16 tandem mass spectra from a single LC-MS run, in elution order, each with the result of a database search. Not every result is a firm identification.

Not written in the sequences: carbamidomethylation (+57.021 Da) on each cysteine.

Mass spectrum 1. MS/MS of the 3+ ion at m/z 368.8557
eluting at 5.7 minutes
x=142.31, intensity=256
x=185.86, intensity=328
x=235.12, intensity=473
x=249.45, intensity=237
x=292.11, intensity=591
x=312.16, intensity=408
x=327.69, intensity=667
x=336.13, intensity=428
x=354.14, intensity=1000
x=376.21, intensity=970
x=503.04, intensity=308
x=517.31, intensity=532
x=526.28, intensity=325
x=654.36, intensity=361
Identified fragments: 517.31 (y4), 654.36 (y5 +H), 327.69 (y5 2+), 376.21 (y6 2+ +P), 354.14 (b3 +HTD), 336.13 (b3-H2O), 235.12 (internal-PH)
Proposed peptide: HTDPHVRDK [moderate]
Neutral mass: 1103.545 Da

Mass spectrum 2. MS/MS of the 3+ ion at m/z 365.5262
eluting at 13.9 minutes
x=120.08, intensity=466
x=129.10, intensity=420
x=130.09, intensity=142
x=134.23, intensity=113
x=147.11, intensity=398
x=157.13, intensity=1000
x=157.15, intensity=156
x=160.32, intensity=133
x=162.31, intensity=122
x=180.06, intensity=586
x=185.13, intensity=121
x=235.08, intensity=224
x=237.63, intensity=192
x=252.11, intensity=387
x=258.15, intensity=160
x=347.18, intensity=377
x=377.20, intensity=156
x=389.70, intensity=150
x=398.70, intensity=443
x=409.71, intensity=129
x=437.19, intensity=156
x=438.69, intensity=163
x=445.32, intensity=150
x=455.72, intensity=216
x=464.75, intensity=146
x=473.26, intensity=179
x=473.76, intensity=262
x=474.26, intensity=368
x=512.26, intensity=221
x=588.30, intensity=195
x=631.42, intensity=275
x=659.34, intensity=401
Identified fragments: 147.11 (y1 +K), 377.20 (y3 +TE), 474.26 (y4 +P), 237.63 (y4 2+), 588.30 (y5 +N), 659.34 (y6 +A), 398.70 (y7 2+ +H), 455.72 (y8 2+ +N), 512.26 (y9 2+ +L), 185.13 (b2 +AL), 129.10 (y1-H2O), 130.09 (y1-NH3), 258.15 (y2-H2O), 389.70 (y7-H2O 2+), 157.13 (a2), 252.11 (internal-NH)
Proposed peptide: ALNHANPTEK [very strong]
Molecular formula: C46H75N15O16 | Backbone bonds with an ion: 8 of 9 | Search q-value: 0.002 | Neutral mass: 1093.557 Da

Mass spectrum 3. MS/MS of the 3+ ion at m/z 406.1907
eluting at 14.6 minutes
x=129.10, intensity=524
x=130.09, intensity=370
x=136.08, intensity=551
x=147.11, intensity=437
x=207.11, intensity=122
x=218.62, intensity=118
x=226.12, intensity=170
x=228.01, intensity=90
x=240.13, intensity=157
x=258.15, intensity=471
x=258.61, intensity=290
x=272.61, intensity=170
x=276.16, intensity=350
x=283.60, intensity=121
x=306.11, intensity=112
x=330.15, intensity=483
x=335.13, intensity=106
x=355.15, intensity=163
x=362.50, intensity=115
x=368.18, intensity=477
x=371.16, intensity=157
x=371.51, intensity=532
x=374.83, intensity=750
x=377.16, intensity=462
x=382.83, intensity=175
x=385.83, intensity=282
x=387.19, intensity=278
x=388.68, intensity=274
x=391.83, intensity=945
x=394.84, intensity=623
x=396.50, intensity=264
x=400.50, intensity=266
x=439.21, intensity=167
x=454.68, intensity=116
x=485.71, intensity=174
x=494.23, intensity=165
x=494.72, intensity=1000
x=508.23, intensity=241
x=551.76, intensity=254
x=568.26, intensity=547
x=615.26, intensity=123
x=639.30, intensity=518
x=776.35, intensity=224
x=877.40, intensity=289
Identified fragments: 147.11 (y1 +K), 276.16 (y2 +E), 568.26 (y4 +YE), 639.30 (y5 +A), 776.35 (y6 +H), 388.68 (y6 2+), 877.40 (y7 +T), 439.21 (y7 2+), 551.76 (y9 2+ +PQ), 368.18 (y9 3+), 129.10 (y1-H2O), 130.09 (y1-NH3), 258.15 (y2-H2O), 387.19 (y3-H2O), 494.23 (y8-H2O 2+), 494.72 (y8-NH3 2+), 226.12 (internal-PQ), 136.08 (Y immonium)
Proposed peptide: NPQTHAYEEK [very strong]
Molecular formula: C52H77N15O19 | Backbone bonds with an ion: 7 of 9 | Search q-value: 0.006 | Neutral mass: 1215.550 Da

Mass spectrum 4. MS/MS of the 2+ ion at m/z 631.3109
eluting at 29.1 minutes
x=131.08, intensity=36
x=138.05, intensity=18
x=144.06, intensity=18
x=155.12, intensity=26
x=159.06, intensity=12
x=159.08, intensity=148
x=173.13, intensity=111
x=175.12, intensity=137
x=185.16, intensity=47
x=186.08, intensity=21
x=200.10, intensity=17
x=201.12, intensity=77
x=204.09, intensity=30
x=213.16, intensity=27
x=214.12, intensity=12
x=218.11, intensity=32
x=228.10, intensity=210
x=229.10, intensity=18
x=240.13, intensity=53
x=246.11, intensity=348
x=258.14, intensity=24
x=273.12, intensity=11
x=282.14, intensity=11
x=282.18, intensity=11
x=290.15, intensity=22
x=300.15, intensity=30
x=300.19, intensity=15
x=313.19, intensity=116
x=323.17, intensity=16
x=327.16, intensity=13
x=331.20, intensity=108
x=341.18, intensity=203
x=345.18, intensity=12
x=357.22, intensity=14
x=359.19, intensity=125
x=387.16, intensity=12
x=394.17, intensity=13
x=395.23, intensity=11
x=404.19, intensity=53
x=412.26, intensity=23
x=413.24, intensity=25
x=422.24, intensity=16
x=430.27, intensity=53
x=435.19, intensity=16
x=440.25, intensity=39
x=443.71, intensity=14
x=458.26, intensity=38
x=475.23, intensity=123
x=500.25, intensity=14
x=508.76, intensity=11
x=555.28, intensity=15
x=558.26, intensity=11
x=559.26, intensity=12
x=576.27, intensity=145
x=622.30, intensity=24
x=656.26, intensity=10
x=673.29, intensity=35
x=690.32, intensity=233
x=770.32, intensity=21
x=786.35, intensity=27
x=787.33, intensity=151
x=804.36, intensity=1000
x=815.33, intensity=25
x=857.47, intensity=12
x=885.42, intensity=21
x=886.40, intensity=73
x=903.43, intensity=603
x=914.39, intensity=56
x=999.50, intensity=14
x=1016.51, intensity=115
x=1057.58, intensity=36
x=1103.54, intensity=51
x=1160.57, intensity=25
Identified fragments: none
Proposed peptide: none found
Neutral mass: 1260.607 Da

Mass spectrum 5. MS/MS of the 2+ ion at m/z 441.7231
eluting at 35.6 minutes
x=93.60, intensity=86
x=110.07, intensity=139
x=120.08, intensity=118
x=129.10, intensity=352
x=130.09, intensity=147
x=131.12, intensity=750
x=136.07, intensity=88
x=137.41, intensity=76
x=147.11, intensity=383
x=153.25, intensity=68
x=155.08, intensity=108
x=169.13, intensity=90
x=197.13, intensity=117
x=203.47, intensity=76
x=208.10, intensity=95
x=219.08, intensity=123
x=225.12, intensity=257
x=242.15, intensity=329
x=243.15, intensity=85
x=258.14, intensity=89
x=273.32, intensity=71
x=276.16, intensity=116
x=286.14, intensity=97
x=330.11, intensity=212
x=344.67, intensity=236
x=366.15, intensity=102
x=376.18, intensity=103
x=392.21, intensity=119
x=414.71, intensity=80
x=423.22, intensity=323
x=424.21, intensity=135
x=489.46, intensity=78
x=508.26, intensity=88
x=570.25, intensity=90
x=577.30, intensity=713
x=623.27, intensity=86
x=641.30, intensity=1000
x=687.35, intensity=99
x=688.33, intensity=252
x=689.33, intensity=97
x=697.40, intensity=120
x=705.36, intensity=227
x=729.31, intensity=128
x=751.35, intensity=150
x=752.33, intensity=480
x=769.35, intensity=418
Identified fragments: 147.11 (y1 +K), 276.16 (y2 +E), 423.22 (y3 +F), 641.30 (y5 +AM[Oxidation]), 769.35 (y6 +Q), 242.15 (b2 +LQ), 129.10 (y1-H2O), 130.09 (y1-NH3), 258.14 (y2-H2O), 577.30 (y5-CH4SO), 705.36 (y6-CH4SO), 751.35 (y6-H2O), 752.33 (y6-NH3), 376.18 (y6-H2O 2+), 225.12 (b2-NH3), 219.08 (internal-AM[Oxidation]), 366.15 (internal-AM[Oxidation]F), 120.08 (F immonium)
Proposed peptide: LQAM[Oxidation]FEK [very strong]
Molecular formula: C39H63N9O12S | Backbone bonds with an ion: 5 of 6 | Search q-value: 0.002 | Neutral mass: 881.432 Da

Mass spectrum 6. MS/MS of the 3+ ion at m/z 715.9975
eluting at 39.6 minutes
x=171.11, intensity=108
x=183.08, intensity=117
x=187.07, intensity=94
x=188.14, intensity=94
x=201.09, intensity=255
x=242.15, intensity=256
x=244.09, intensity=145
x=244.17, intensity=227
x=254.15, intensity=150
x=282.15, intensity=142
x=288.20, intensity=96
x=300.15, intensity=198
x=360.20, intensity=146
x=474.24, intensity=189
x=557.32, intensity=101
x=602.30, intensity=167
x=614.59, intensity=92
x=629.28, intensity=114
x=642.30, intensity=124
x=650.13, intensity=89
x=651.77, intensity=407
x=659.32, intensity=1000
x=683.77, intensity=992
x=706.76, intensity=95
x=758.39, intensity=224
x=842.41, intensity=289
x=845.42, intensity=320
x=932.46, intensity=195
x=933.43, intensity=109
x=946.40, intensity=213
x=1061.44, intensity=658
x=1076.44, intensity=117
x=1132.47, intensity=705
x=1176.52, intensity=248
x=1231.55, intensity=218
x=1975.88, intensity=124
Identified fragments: 360.20 (y4), 474.24 (y5 +N), 602.30 (y6 +Q), 659.32 (y7 +G), 758.39 (y8 +V), 845.42 (y9 +S), 932.46 (y10 +S), 1176.52 (y12 +DE), 629.28 (b6), 842.41 (b8 +NV), 642.30 (y7-NH3)
Proposed peptide: VNTQADNVQDESSVGQNGAGR [very strong]
Molecular formula: C83H136N30O37 | Backbone bonds with an ion: 10 of 20 | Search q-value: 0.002 | Neutral mass: 2144.971 Da

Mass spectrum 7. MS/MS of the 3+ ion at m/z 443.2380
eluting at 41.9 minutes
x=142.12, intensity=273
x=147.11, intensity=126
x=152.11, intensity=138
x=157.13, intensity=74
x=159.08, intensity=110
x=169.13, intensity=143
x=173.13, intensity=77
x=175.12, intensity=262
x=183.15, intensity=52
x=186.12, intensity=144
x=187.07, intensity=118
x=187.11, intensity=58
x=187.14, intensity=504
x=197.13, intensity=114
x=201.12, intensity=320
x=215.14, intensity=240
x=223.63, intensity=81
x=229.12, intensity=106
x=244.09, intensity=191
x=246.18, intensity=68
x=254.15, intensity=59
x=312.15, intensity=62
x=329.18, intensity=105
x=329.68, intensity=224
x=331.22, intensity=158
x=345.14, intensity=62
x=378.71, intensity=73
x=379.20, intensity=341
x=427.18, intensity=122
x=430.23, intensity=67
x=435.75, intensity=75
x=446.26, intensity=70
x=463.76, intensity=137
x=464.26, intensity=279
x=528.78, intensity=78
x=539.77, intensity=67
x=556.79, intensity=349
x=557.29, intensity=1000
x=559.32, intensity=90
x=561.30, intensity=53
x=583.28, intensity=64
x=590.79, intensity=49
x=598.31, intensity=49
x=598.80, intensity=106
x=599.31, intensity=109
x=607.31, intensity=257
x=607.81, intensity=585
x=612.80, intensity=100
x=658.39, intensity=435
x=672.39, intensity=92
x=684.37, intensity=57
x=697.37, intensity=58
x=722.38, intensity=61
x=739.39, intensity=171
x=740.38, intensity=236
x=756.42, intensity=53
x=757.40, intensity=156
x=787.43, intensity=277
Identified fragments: none
Proposed peptide: not identified
Neutral mass: 1326.692 Da

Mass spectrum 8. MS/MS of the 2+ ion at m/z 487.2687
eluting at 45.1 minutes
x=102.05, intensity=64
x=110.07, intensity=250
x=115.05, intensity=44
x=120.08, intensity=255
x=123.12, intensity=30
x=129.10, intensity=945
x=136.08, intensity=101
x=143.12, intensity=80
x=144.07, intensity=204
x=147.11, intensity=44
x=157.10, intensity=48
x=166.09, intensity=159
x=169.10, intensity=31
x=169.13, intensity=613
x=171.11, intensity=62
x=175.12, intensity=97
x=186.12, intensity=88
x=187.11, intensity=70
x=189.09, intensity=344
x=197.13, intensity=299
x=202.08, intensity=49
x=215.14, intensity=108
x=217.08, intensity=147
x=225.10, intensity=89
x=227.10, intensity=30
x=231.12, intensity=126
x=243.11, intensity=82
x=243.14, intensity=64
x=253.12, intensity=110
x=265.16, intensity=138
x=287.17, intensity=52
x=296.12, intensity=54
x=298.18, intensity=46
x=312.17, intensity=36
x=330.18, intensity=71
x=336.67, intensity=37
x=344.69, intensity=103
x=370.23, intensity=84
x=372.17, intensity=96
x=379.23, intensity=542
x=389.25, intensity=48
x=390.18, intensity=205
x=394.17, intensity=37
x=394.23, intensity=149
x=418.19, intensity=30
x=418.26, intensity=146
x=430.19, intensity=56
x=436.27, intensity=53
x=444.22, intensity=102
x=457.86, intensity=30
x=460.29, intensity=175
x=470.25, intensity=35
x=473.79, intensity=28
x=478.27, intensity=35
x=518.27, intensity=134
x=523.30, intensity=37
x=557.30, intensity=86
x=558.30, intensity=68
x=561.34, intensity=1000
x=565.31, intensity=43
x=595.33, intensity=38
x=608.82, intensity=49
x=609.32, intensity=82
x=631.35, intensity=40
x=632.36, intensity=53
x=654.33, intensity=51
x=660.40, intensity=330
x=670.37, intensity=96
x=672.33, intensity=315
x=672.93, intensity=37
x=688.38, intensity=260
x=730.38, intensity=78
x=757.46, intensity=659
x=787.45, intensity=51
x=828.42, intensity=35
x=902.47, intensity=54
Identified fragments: none
Proposed peptide: unassigned
Neutral mass: 972.523 Da

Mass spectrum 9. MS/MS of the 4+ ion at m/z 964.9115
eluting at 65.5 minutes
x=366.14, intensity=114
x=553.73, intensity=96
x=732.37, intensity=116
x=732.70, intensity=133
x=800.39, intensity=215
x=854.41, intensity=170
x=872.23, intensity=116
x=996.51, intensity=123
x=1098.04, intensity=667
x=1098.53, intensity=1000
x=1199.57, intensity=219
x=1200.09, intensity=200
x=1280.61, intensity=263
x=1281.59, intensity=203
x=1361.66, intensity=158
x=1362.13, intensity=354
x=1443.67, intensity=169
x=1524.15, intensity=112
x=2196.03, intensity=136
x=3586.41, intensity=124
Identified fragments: none
Proposed peptide: unidentified
Neutral mass: 3855.617 Da

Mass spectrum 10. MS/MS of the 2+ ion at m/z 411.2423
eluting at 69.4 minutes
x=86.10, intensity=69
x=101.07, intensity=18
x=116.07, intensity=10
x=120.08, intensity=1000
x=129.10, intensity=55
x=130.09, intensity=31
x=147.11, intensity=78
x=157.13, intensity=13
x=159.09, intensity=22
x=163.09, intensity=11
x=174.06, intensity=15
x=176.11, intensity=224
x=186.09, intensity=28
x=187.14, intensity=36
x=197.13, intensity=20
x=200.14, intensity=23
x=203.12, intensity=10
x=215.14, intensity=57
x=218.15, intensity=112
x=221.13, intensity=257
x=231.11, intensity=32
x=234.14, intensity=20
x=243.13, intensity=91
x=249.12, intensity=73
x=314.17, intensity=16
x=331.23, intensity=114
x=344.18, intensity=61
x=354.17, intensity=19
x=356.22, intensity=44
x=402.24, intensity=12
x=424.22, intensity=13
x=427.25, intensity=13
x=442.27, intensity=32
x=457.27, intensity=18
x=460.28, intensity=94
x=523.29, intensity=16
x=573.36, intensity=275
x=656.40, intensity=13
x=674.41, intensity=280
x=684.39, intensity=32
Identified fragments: 147.11 (y1 +K), 218.15 (y2 +A), 331.23 (y3 +L), 460.28 (y4 +E), 573.36 (y5 +L), 674.41 (y6 +T), 249.12 (b2 +FT), 129.10 (y1-H2O), 130.09 (y1-NH3), 200.14 (y2-H2O), 442.27 (y4-H2O), 656.40 (y6-H2O), 231.11 (b2-H2O), 221.13 (a2), 402.24 (parent-H2O 2+), 187.14 (internal-TL-CO), 197.13 (internal-TL-H2O), 215.14 (internal-TL), 243.13 (internal-LE), 314.17 (internal-ELA), 344.18 (internal-TLE), 356.22 (internal-LEL), 427.25 (internal-LELA), 457.27 (internal-TLEL), 86.10 (L/I immonium), 120.08 (F immonium)
Proposed peptide: FTLELAK [strong]
Molecular formula: C39H64N8O11 | Backbone bonds with an ion: 6 of 6 | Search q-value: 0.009 | Neutral mass: 820.470 Da

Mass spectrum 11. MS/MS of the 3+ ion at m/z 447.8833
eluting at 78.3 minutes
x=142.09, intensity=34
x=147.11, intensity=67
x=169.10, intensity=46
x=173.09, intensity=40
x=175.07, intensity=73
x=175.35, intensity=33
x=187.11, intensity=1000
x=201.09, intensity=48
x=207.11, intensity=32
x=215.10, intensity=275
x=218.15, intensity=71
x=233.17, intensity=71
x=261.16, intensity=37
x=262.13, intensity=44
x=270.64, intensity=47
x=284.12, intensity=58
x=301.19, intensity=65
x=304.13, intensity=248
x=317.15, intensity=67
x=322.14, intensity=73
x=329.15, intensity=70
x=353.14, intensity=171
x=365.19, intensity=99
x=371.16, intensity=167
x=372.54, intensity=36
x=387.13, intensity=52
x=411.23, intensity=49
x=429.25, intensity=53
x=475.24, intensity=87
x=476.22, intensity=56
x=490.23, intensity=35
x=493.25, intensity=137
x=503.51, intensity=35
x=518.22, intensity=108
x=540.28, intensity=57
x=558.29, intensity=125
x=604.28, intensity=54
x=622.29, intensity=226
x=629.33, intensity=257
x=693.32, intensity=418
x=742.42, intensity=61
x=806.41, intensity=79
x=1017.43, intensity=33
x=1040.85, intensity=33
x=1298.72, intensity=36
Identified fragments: 147.11 (y1 +K), 218.15 (y2 +A), 365.19 (y3 +M[Oxidation]), 493.25 (y4 +Q), 622.29 (y5 +E), 693.32 (y6 +A), 806.41 (y7 +L), 215.10 (b2 +DV), 301.19 (y3-CH4SO), 429.25 (y4-CH4SO), 475.24 (y4-H2O), 476.22 (y4-NH3), 558.29 (y5-CH4SO), 604.28 (y5-H2O), 629.33 (y6-CH4SO), 284.12 (b3-H2O), 371.16 (b4-H2O), 518.22 (b5-H2O), 187.11 (a2), 173.09 (internal-AE-CO), 175.07 (internal-SS), 201.09 (internal-AE), 233.17 (internal-FL-CO), 261.16 (internal-FL), 304.13 (internal-SSF-H2O), 322.14 (internal-SSF), 329.15 (internal-AEQ)
Proposed peptide: DVSSFLAEQM[Oxidation]AK [very strong]
Molecular formula: C57H92N14O21S | Backbone bonds with an ion: 8 of 11 | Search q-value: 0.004 | Neutral mass: 1340.628 Da

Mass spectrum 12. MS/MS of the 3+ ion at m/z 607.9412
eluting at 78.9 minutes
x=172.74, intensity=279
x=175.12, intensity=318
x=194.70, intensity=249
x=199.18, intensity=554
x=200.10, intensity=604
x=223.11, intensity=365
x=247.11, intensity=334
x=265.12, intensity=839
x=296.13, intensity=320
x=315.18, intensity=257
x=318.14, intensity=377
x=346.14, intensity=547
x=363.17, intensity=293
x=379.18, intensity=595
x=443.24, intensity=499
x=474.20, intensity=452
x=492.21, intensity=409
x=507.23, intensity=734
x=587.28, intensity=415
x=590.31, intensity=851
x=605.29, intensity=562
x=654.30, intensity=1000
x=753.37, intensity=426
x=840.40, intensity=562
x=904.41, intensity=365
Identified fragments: 175.12 (y1 +R), 379.18 (y3 +GM[Oxidation]), 507.23 (y4 +Q), 654.30 (y5 +F), 904.41 (y7 +SY), 492.21 (b4), 605.29 (b5 +I), 315.18 (y3-CH4SO), 443.24 (y4-CH4SO), 590.31 (y5-CH4SO), 753.37 (y6-CH4SO), 840.40 (y7-CH4SO), 346.14 (b3-H2O), 474.20 (b4-H2O), 587.28 (b5-H2O), 265.12 (a2), 200.10 (internal-AQ), 363.17 (internal-YAQ)
Proposed peptide: EYAQIPSESYFQGM[Oxidation]R [very strong]
Molecular formula: C80H116N20O27S | Backbone bonds with an ion: 7 of 14 | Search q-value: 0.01 | Neutral mass: 1820.802 Da

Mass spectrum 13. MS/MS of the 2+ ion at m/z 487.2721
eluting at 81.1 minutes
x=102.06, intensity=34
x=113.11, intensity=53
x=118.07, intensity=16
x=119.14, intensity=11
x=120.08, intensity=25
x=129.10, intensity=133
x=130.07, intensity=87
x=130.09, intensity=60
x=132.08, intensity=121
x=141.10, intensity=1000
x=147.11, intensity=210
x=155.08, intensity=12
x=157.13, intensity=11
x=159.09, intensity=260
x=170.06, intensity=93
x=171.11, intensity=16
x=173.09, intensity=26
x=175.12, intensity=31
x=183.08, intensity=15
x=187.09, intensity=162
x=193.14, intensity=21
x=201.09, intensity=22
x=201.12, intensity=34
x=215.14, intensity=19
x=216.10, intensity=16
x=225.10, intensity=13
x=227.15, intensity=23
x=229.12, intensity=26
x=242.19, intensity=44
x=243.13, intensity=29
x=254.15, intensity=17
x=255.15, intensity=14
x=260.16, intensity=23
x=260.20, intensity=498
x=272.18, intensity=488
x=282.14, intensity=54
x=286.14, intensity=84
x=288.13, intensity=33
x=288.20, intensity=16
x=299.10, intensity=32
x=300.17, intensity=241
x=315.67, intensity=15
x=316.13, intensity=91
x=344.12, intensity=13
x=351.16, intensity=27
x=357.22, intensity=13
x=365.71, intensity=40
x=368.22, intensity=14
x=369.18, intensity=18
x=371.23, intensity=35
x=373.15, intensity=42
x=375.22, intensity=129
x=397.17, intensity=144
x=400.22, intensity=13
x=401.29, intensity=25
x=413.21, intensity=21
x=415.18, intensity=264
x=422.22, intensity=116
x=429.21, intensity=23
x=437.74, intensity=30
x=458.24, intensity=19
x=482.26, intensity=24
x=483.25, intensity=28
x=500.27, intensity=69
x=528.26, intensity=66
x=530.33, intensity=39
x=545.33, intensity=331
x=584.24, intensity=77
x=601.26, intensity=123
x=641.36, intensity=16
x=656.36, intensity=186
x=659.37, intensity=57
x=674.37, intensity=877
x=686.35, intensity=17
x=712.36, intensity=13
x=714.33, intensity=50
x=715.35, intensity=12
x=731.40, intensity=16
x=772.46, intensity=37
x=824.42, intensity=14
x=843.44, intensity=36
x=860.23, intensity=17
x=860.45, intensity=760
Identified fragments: 147.11 (y1 +K), 260.20 (y2 +I), 375.22 (y3 +D), 545.33 (y5 +GL), 674.37 (y6 +E), 860.45 (y7 +W), 300.17 (b2 +IW), 429.21 (b3 +E), 129.10 (y1-H2O), 130.09 (y1-NH3), 242.19 (y2-H2O), 357.22 (y3-H2O), 656.36 (y6-H2O), 422.22 (y7-NH3 2+), 272.18 (a2), 171.11 (internal-GL), 201.12 (internal-LD-CO), 229.12 (internal-LD), 286.14 (internal-GLD), 288.13 (internal-WE-CO), 316.13 (internal-WE), 373.15 (internal-WEG), 415.18 (internal-EGLD), 102.06 (E immonium), 159.09 (W immonium)
Proposed peptide: IWEGLDIK [strong]
Molecular formula: C46H72N10O13 | Backbone bonds with an ion: 6 of 7 | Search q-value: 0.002 | Neutral mass: 972.530 Da

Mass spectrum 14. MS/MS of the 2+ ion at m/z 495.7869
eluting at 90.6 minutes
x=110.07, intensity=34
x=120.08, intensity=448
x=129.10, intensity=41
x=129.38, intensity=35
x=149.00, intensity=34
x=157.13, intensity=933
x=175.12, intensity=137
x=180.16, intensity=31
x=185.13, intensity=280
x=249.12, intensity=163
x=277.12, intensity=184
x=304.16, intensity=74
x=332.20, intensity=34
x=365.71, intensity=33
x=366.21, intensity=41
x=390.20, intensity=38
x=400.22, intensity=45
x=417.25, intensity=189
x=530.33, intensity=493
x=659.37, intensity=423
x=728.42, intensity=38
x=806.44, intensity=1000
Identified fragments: 175.12 (y1 +R), 304.16 (y2 +E), 417.25 (y3 +L), 530.33 (y4 +I), 659.37 (y5 +E), 806.44 (y6 +F), 185.13 (b2 +AI), 332.20 (b3 +F), 400.22 (y3-NH3), 157.13 (a2), 249.12 (internal-FE-CO), 277.12 (internal-FE), 390.20 (internal-IFE), 120.08 (F immonium)
Proposed peptide: AIFEILER [strong]
Molecular formula: C46H75N11O13 | Backbone bonds with an ion: 6 of 7 | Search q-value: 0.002 | Neutral mass: 989.559 Da

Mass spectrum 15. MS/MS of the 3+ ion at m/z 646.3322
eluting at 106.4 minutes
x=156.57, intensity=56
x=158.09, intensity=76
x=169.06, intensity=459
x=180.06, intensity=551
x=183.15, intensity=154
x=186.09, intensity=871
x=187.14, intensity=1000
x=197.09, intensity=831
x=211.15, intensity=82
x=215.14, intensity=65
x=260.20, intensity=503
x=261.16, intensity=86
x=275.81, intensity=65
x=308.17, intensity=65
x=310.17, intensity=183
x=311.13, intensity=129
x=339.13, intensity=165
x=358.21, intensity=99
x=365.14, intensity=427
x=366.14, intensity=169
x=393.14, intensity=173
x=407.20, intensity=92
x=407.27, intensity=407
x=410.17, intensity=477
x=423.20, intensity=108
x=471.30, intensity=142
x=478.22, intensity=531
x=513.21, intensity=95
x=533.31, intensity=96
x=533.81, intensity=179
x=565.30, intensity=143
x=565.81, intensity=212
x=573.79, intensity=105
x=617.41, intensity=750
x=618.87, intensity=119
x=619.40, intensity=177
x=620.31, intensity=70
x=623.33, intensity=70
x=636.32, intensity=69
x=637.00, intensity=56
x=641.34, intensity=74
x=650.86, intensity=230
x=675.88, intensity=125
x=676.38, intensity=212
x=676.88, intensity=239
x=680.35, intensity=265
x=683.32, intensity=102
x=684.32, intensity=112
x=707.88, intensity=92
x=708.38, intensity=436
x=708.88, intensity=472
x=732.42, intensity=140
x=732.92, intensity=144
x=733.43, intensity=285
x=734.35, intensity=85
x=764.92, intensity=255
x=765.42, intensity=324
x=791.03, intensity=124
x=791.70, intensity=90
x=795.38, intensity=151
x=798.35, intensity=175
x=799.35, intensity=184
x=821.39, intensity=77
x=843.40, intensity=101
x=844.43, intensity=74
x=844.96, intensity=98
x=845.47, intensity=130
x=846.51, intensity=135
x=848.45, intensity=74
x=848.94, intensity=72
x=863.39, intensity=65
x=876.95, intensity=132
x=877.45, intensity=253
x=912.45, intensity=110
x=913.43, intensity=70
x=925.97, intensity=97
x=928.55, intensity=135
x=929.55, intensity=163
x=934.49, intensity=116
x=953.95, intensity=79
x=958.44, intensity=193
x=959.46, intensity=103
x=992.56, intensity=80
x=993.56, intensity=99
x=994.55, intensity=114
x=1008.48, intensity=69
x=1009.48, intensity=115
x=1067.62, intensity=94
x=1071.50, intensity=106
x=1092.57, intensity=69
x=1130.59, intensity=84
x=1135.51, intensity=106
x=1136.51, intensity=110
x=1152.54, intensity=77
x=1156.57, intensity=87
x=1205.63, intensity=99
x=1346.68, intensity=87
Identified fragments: none
Proposed peptide: unidentified
Neutral mass: 1935.975 Da

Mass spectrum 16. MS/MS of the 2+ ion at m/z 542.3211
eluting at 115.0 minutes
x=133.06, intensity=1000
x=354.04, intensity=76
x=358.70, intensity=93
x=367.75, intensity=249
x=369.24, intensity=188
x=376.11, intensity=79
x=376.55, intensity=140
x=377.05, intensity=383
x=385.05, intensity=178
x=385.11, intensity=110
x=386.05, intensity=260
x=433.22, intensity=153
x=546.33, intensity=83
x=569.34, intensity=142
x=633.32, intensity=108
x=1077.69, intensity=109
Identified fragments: none
Proposed peptide: unassigned
Neutral mass: 1082.628 Da

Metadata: The study's record names Ramazzottius varieornatus and Hypsibius exemplaris. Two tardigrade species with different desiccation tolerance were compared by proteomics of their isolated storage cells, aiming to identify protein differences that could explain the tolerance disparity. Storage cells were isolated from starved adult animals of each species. The sample: material: storage cells; treatment: starved 48 h. The proteins underwent trypsin digestion. MS2 spectra: HCD, acquired on Orbitrap Exploris 480.